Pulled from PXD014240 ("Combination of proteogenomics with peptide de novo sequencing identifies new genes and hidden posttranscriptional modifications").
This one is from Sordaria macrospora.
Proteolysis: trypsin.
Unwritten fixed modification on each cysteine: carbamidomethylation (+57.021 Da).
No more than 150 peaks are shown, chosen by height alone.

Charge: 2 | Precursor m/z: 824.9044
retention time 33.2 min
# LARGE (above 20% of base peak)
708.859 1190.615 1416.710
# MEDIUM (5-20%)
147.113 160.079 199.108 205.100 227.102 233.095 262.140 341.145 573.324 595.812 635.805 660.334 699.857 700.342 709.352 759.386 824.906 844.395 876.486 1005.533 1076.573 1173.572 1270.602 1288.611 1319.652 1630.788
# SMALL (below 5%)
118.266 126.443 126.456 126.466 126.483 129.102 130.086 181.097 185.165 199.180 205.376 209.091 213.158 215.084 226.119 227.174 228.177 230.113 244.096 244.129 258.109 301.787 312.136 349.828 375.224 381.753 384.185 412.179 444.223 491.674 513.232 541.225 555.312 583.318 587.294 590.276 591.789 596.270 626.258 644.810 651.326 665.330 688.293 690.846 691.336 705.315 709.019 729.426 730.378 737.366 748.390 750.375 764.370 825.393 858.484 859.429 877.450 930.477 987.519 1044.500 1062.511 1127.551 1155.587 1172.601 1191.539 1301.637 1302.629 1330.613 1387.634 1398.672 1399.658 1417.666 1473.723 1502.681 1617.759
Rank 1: MTPENAEFRPTLDK
Confidence: very high
Alternative assignments: none
Modified residues: none
Explained intensity: 74%
Cleavages seen: 12 of 13
Observed mass: 1647.794 Da
Assignments:
708.86	y12++
1416.71	y12
1190.62	y10
824.91	prec++
1005.53	y8
227.10	internal PE
876.49	y7
205.10	a2
1076.57	y9
1319.65	y11
199.11	internal TP
700.34	y12-NH3++
573.32	y5
233.10	b2
341.15	internal PEN
147.11	y1
759.39	y13++
595.81	y10++
262.14	y2
699.86	y12-H2O++
660.33	y11++
729.43	y6
541.23	internal PENAE
1502.68	b13
130.09	y1-NH3
412.18	internal PENA
129.10	y1-H2O
375.22	y3
555.31	y5-H2O
244.13	y2-H2O
987.52	y8-H2O
651.33	y11-H2O++
750.38	y13-H2O++
1301.64	y11-H2O
181.10	internal TP-H2O
312.14	b3-H2O
587.29	y10-NH3++
688.29	internal PENAEF
858.48	y7-H2O
1172.60	y10-H2O
209.09	internal PE-H2O
215.08	b2-H2O
626.26	b6-H2O